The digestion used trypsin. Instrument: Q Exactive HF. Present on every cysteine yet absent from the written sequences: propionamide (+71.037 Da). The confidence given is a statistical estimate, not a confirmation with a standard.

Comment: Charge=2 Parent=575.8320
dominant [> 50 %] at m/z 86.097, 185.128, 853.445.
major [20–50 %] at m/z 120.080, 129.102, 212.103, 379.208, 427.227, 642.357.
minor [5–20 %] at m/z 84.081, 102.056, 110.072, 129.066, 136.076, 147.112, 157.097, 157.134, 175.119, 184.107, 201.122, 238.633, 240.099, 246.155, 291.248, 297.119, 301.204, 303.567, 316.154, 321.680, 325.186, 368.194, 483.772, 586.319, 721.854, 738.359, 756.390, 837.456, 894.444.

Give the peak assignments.
175.119 -> y_1 +R, 246.155 -> y_2 +A, 642.357 -> y_6, 321.680 -> y_6^2, 756.390 -> y_7 +N, 853.445 -> y_8 +P, 427.227 -> y_8^2, 483.772 -> y_9^2 +L, 185.128 -> b_2 +LA, 157.134 -> a_2, 184.107 -> PN-CO internal, 212.103 -> PN internal, 325.186 -> LPN internal, 86.097 -> L/I immonium, 102.056 -> E immonium

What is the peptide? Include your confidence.
LALPNPGLEAR
ID confidence: very high
Not ruled out: nothing close

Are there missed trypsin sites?
No missed cleavages.

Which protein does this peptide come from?
Transporter (SLC6A19, G5E6L1), residues 4 to 14.